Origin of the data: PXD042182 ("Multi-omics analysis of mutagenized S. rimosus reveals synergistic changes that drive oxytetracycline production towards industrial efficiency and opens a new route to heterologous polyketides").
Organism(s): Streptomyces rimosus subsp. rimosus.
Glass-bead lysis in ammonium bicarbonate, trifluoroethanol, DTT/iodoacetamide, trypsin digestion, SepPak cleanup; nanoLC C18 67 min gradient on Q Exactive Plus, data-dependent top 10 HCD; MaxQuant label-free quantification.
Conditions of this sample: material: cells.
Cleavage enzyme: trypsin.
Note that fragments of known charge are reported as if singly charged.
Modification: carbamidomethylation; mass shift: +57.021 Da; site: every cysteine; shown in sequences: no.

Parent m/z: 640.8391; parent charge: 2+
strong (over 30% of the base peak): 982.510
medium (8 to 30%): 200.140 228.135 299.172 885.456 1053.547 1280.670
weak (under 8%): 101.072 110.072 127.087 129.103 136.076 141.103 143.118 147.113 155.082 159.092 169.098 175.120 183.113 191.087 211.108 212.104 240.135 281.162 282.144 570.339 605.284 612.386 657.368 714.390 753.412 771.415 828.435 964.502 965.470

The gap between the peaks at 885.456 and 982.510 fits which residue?
A gap of 97.054 fits proline (P), residue mass 97.053.

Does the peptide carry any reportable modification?
No reportable modification.

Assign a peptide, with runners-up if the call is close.
NLAPGGGGSGPQLR, confident

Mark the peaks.
imm(Q) 101.072, int PG-28 127.087, int AP-28 141.103, int PG 155.082, int AP 169.098, y1 175.120, a2 200.140, b2-17 211.108, int PGG 212.104, b2 228.135, b3-18 281.162, b3-17 282.144, b3 299.172, y5 570.339, y6 657.368, y7 714.390, y8 771.415, y9 828.435, y10 885.456, y11-18 964.502, y11 982.510, y12 1053.547, p 1280.670